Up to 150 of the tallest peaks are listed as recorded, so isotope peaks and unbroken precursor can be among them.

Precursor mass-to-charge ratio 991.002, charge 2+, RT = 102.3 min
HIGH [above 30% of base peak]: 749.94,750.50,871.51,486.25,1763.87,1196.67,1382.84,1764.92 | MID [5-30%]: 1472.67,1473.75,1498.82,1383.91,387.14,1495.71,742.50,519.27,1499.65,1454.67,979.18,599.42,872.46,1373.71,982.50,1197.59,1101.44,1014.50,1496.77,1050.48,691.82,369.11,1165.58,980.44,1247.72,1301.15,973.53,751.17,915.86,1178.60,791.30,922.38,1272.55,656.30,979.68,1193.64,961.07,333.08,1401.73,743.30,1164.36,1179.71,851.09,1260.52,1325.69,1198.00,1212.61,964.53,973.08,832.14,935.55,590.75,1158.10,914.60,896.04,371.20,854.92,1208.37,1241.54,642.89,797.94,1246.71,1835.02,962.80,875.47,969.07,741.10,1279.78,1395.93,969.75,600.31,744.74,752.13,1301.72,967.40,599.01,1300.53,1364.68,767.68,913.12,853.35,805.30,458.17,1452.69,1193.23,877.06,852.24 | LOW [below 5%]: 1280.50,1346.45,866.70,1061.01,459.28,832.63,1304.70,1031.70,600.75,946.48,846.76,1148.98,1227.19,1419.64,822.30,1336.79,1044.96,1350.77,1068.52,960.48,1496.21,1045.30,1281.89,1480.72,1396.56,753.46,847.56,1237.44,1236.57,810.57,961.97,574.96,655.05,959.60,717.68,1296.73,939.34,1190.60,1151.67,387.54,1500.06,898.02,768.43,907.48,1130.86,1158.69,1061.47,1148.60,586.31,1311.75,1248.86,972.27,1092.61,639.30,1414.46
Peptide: (fo)-IMNVIGEPIDERGPVDAK
Posterior probability: 90%
Could also be: -
Calculated mass: 1979.9986 Da
Share of listed intensity explained: 32%
Backbone bonds with an ion: 11 of 17
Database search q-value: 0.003
Protein match: ATP synthase subunit beta (AB1Y20_021215, A0AB34JI36)
Position in protein: 120-137
Species: Prymnesium parvum
What each peak is: y8 = 871.51; b4 = 486.25; b16 = 1763.87; y11 = 1196.67; y13 = 1382.84; b16 isotope = 1764.92; y13 isotope = 1383.91; b3 = 387.14; y14 = 1495.71; y7 = 742.50; b5 = 599.42; y8 isotope = 872.46; y11 isotope = 1197.59; y13 2+ = 691.82; b3-H2O = 369.11; y11-H2O = 1178.60; b6 = 656.30; y7 isotope = 743.30; y12 = 1325.69; b17 = 1835.02; b5 isotope = 600.31; y13-H2O = 1364.68; b13 = 1452.69; b7-NH3 = 768.43; y6 = 586.31; b10-H2O = 1092.61; b6-NH3 = 639.30

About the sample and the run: Material from Prymnesium parvum was analysed. Recorded for this sample: strain: 12B1; material: lyophilized cell pellet; extract: tryptic peptides (urea/SDS lysate). Digestion protease: trypsin. Run on Orbitrap Fusion, fragmented with CID. MS2 resolution: low (0.5 m/z tolerance).